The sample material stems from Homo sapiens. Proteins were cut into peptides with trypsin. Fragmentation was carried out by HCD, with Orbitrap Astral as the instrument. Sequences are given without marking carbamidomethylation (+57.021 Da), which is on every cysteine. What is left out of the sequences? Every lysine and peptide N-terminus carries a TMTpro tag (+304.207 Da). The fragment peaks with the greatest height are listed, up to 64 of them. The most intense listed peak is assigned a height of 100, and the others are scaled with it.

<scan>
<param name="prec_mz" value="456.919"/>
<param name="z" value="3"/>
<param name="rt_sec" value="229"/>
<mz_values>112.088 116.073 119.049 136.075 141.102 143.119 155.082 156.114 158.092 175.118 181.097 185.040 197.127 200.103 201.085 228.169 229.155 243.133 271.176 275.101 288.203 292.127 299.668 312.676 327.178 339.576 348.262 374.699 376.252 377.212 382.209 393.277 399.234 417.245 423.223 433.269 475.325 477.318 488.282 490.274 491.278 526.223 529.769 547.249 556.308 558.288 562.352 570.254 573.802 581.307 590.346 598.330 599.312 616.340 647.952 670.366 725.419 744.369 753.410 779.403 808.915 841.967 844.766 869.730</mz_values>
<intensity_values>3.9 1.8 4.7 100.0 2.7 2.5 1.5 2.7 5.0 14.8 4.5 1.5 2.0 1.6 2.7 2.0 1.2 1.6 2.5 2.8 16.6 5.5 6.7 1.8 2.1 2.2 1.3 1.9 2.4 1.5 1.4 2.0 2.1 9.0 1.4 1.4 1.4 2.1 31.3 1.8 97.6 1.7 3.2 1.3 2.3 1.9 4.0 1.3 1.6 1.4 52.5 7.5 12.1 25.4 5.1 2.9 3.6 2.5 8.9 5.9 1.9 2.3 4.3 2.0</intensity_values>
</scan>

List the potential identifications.
ADVYQAELR (confidence 99%)

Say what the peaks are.
136.075 → imm Y
158.092 → y1-NH3
175.118 → y1
200.103 → internal QA
201.085 → internal AE
243.133 → internal EL
271.176 → y2-NH3
288.203 → y2
292.127 → internal YQ
299.668 → y5-H2O++
376.252 → b1
399.234 → y3-H2O
417.245 → y3
488.282 → y4
491.278 → b2
562.352 → a3
590.346 → b3
598.330 → y5-H2O
599.312 → y5-NH3
616.340 → y5
725.419 → a4
753.410 → b4
779.403 → y6